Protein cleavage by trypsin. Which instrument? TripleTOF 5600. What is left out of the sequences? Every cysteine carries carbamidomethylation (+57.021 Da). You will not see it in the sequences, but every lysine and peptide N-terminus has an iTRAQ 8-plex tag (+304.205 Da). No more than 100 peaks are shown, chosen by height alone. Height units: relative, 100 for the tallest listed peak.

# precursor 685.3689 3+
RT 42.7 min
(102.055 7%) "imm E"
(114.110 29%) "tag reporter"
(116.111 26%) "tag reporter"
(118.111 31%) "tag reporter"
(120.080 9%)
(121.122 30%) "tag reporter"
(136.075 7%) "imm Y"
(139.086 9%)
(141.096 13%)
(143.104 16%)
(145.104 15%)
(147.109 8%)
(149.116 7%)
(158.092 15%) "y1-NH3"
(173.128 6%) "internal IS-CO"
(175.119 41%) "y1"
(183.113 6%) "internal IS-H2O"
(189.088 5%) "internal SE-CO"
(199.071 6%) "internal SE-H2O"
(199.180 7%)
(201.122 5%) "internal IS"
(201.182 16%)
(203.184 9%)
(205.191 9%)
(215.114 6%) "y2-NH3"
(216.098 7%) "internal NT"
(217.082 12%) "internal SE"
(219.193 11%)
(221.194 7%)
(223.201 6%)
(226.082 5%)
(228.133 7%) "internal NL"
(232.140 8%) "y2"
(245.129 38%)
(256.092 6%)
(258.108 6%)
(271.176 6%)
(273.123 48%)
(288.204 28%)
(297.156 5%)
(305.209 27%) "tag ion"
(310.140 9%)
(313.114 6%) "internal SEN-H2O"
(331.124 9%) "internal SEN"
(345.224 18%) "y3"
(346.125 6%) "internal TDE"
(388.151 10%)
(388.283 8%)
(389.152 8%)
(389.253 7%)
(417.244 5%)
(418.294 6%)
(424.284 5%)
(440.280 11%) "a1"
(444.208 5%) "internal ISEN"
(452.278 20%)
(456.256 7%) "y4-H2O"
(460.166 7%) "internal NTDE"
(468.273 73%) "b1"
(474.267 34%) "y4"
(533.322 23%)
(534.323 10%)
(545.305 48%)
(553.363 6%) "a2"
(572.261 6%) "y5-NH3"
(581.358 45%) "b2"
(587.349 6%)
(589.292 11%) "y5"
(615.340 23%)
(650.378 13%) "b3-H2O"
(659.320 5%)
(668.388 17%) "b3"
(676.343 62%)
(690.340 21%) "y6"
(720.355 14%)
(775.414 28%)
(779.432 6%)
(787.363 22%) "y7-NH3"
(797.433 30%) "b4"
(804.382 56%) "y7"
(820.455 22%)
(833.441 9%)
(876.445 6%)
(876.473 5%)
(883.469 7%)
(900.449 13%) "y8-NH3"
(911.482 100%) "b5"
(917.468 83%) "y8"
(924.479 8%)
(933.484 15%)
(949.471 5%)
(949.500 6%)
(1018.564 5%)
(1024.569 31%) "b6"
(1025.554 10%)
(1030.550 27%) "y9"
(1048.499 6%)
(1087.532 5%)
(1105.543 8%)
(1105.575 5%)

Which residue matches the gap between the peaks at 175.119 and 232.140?
The spacing comes out at 57.021. That corresponds to glycine (G), residue mass 57.021.

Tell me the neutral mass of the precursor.
2053.085 Da [(m/z − 1.00728) × 3].

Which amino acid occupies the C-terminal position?
It is arginine (R).

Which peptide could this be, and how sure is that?
YISENLIINTDELGR, 99%

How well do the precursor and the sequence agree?
With a calculated m/z of 685.3739, the error comes to -7.3 ppm.